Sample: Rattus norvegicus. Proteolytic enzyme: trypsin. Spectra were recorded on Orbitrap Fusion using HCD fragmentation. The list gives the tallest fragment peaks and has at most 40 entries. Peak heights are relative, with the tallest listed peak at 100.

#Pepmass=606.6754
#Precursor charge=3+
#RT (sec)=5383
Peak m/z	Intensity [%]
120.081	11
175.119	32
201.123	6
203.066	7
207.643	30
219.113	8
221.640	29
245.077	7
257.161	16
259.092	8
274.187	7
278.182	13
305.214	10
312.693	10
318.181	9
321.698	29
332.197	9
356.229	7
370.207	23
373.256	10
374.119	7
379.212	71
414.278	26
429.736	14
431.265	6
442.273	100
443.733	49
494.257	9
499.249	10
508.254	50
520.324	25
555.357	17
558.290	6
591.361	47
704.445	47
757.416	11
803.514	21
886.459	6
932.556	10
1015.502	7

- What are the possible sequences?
  * [TMTpro]-HLSDEEVLAFVVR (0.99)

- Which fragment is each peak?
  120.081 is imm(F); 175.119 is y1; 201.123 is int LS; 203.066 is int SD; 219.113 is int AF; 221.640 is b1²⁺; 245.077 is int DE; 257.161 is y2-NH3; 259.092 is int EE; 274.187 is y2; 278.182 is b2²⁺; 305.214 is whole tag; 312.693 is b3-H2O²⁺; 318.181 is int AFV; 321.698 is b3²⁺; 332.197 is int LAF; 356.229 is y3-NH3; 370.207 is b4-H2O²⁺; 373.256 is y3; 374.119 is int DEE; 379.212 is b4²⁺; 414.278 is a1; 431.265 is int VLAF; 442.273 is b1; 443.733 is b5²⁺; 499.249 is b6-H2O²⁺; 508.254 is b6²⁺; 520.324 is y4; 555.357 is b2; 591.361 is y5; 704.445 is y6; 757.416 is b4; 803.514 is y7; 886.459 is b5; 932.556 is y8; 1015.502 is b6